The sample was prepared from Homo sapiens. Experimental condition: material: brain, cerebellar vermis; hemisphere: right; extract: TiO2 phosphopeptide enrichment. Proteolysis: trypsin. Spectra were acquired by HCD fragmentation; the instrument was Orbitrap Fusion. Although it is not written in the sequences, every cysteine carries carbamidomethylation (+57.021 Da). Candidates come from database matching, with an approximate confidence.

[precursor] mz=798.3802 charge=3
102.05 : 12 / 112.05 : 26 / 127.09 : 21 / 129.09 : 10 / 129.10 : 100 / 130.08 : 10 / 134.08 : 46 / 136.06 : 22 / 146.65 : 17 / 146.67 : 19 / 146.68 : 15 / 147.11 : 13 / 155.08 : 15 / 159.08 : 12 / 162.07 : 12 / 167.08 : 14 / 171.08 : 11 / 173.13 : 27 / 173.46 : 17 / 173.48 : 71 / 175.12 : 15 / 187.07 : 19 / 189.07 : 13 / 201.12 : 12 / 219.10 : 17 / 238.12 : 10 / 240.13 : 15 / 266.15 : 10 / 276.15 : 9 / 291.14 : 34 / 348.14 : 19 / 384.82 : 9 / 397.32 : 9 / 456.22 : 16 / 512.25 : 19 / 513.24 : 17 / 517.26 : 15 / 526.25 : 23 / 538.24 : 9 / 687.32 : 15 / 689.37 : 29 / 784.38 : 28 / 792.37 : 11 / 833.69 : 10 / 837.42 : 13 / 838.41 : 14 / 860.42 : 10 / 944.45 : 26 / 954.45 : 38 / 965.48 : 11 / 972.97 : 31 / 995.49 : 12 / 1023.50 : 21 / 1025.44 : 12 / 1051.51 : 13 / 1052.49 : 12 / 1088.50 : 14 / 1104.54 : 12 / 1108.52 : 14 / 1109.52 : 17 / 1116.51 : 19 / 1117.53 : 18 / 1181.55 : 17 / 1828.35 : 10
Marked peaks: y1 +K (147.11), y9 (954.45), y10 +P (1051.51), y10(2+) (526.25), y16(2+) (860.42), b2 +TG (159.08), y1-H2O (129.10), y1-NH3 (130.08), y2-NH3 (201.12), y21-NH3(2+) (1109.52), p-H2O(3+) (792.37), imm. E (102.05)
Peptide: TGGTLEDQIIEANPAM(ox)EAFGNAK - 60%
Observed mass: 2392.119 Da